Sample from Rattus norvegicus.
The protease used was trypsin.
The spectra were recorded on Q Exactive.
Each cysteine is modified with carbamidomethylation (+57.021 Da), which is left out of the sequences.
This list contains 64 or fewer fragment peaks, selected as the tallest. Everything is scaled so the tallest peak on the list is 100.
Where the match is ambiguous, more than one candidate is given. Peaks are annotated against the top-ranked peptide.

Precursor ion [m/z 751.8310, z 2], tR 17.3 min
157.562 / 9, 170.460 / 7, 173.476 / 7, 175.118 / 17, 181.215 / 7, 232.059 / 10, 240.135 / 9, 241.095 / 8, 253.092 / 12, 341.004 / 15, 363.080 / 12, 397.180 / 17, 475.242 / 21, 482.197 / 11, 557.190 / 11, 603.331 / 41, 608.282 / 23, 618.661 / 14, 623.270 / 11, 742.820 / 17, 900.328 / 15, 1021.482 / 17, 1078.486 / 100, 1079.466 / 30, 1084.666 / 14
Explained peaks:
mz,ion
175.118,y1
475.242,y3
603.331,y4
1078.486,y9
608.282,y10^2
482.197,b5
900.328,b9
742.820,p-H2O^2
253.092,internal DH
Proposed peptides: {"ATDHGSESDKHYR": 0.99}
Mods: none; Monoisotopic mass: 1501.6546 Da; Precursor error: -4.7 ppm; Explained intensity: 57%; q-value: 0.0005; Source protein: Dynamin-like GTPase OPA1, mitochondrial (Opa1, Q2TA68); Position in protein: 195-207; Taxon: Rattus norvegicus; Precursor neutral mass: 1501.647 Da